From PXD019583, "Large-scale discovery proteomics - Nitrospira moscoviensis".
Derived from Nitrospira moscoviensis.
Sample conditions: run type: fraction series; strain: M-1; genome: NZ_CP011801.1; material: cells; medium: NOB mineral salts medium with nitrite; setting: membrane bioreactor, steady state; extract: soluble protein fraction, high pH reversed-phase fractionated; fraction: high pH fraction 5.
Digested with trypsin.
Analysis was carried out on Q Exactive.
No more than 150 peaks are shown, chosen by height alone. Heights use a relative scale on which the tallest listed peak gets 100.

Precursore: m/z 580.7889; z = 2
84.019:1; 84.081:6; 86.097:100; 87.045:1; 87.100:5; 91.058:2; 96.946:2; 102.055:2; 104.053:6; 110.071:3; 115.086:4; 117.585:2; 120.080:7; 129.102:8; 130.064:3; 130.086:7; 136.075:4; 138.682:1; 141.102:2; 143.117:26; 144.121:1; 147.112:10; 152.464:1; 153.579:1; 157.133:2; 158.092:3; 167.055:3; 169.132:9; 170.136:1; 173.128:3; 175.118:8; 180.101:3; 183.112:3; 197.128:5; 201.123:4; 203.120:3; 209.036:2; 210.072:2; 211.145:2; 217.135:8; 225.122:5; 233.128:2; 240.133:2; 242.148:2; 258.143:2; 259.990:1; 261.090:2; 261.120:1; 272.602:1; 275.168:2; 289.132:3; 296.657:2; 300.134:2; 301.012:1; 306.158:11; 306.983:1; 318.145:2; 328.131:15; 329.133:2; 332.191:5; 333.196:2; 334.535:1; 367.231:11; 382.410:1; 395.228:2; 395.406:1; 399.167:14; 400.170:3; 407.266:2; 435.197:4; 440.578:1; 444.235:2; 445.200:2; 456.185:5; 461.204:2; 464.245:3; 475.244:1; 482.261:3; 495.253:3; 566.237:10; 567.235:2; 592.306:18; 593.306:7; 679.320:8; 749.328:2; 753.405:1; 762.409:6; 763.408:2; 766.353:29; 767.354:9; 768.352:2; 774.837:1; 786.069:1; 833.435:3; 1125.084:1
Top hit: C[+39.9949]ALAGLPYGGAK (moderate)
Peaks accounted for:
84.081: imm(K-NH3)
86.097: imm(L/I)
87.100: imm(L/I) iso1
129.102: y1-H2O
130.086: y1-NH3
136.075: imm(Y)
147.112: y1
201.123: y2-NH3
211.145: internal-LP
233.128: internal-PY-CO
242.148: internal-LAG
258.143: y3-NH3
261.120: internal-PY
275.168: y3
296.657: y6++
300.134: a3
318.145: internal-PYG
328.131: b3
329.133: b3 iso1
332.191: y4
333.196: y4 iso1
399.167: b4
400.170: b4 iso1
456.185: b5
495.253: y5
592.306: y6
593.306: y6 iso1
762.409: y8
763.408: y8 iso1